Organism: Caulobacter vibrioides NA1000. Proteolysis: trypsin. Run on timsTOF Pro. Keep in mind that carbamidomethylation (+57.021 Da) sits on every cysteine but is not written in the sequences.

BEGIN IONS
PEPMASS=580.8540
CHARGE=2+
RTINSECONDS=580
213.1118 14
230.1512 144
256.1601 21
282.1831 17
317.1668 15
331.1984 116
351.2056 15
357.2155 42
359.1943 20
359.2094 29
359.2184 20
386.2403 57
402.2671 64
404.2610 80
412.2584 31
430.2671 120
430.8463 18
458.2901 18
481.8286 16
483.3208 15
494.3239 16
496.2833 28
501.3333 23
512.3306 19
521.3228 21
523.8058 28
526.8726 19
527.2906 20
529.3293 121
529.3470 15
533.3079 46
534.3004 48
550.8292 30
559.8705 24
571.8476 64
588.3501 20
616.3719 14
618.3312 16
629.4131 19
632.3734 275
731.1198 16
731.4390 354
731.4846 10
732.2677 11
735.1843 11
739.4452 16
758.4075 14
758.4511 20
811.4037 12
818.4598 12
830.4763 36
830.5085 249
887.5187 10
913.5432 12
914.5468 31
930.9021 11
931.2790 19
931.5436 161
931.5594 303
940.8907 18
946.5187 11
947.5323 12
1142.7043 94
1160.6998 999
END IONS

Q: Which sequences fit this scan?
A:
1. TKTVVVETKR [99%]

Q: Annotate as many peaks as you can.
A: 1160.6998 -> precursor+, 731.4390 -> y6+, 931.5594 -> y8+, 632.3734 -> y5+, 830.5085 -> y7+, 230.1512 -> b2+, 529.3293 -> b5+, 430.2671 -> b4+, 331.1984 -> b3+, 404.2610 -> y3+, 571.8476 -> precursor-H2O++, 533.3079 -> y4+, 357.2155 -> y6-H2O++, 412.2584 -> b4-H2O+, 914.5468 -> y8-NH3+, 521.3228 -> y9-H2O++, 359.1943 -> int. ETK, 739.4452 -> b7-H2O+, 913.5432 -> y8-H2O+

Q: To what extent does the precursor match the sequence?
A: The calculated m/z comes out at 580.8535, for an error of +0.8 ppm.